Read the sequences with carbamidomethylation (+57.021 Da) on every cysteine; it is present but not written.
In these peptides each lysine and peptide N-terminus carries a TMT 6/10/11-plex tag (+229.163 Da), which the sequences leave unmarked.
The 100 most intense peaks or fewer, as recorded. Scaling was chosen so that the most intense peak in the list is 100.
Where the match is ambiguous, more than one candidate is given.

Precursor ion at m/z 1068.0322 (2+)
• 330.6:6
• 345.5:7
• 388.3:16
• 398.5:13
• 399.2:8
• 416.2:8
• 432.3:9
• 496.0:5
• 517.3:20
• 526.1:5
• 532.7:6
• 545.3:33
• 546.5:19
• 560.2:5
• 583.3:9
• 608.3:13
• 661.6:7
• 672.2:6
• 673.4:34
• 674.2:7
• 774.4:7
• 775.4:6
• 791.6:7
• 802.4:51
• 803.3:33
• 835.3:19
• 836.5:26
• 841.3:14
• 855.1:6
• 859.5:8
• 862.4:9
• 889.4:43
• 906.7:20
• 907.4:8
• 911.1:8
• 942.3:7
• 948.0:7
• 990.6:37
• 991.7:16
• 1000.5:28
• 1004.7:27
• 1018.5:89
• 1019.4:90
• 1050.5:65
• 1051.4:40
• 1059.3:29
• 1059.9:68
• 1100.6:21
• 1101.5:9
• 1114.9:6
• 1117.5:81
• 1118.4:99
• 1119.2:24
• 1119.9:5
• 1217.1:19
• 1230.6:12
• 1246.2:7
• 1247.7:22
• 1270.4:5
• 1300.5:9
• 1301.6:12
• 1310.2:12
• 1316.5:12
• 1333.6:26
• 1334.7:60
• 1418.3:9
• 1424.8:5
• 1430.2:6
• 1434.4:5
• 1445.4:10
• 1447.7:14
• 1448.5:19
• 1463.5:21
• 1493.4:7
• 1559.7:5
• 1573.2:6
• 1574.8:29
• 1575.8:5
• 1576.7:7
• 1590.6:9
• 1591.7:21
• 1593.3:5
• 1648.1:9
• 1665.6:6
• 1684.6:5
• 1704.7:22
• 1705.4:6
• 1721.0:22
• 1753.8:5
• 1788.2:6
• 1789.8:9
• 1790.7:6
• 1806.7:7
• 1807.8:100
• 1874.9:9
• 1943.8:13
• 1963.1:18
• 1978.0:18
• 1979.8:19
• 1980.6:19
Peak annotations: a2 = 388.3, b2 = 416.2, y4 = 432.3, a3 = 517.3, b3 = 545.3, y5 = 560.2, b4 = 673.4, a5 = 774.4, b5 = 802.4, b5 isotope = 803.3, y7 = 835.3, b6 = 889.4, a7 = 990.6, b7-H2O = 1000.5, b7 = 1018.5, parent-H2O++ = 1059.3, parent-NH3++ = 1059.9, y10-NH3 = 1100.6, y10-NH3 isotope = 1101.5, y10 = 1117.5, b10 = 1300.5, y12 = 1333.6, b11 = 1447.7, b12 = 1575.8, y16-NH3 = 1789.8, y16-NH3 isotope = 1790.7, y16 = 1806.7
Best hit: VSEQESEPNAFQQGISR
Estimated confidence: 99%
Chemical formula: C87[13C]4H144N25[15N]O33
Precursor mass error: +0.2 ppm
Backbone bonds with an ion: 11 of 16
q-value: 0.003
Protein match: Magnesium-transporting ATPase, P-type 1 (mgtA, P0ABB9)
Location: 271-287
Precursor neutral mass: 2134.050 Da
Order taken from the database: P8-A10, G14-R17

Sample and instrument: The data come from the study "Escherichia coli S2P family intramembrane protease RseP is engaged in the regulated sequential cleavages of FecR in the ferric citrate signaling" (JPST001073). Sample: Escherichia coli. Cleaved with trypsin. Fragments were measured at unit resolution, so match them within 0.5 m/z.